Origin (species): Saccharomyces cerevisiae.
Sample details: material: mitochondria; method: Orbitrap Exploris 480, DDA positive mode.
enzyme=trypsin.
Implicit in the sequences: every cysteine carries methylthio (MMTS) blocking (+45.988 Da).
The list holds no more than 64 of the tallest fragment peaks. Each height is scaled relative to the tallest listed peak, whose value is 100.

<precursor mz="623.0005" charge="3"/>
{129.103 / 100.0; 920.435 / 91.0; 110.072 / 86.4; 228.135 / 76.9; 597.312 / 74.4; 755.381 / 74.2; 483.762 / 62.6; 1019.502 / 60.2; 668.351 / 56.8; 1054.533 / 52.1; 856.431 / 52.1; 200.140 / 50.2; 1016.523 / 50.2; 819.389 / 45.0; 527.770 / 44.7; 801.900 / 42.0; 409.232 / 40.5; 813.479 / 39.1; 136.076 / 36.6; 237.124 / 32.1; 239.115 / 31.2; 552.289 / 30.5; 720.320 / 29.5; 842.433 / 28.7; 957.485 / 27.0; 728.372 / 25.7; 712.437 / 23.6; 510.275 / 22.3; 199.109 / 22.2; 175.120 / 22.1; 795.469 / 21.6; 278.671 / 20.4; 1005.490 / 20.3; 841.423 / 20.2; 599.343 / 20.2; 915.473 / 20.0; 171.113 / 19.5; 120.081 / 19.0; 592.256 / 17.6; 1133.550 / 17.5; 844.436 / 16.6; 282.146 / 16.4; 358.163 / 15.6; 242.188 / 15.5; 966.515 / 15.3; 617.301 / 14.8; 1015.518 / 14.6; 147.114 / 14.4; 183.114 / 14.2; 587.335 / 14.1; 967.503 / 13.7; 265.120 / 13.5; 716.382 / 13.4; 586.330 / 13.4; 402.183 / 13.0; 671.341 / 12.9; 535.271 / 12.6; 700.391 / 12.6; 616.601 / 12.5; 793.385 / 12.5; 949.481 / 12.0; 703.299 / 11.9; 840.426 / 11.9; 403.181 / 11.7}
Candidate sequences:
* LKEEVLTPTTSASTPHR - 99%
Formula: C80H135N23O28
Calculated mass: 1865.9847 Da
Precursor error: -2.7 ppm
Intensity explained: 35%
Bond coverage: 12 of 16
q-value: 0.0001
Source protein: Low affinity vacuolar monovalent cation/H(+) antiporter (VNX1, P42839)
What each peak is: 175.120: y1; 409.232: y3; 510.275: y4; 597.312: y5; 668.351: y6; 755.381: y7; 856.431: y8; 957.485: y9; 1054.533: y10; 527.770: y10²⁺; 242.188: b2; 599.343: b5; 712.437: b6; 813.479: b7; 795.469: b7-H2O; 358.163: int(EEV); 110.072: immonium H
Looks chimeric with: INVTVQNSEDK [z=2] - 147.114: y1; 228.135: b2; 592.256: y5; 720.320: y6; 819.389: y7; 920.435: y8; 1019.502: y9; 1133.550: y10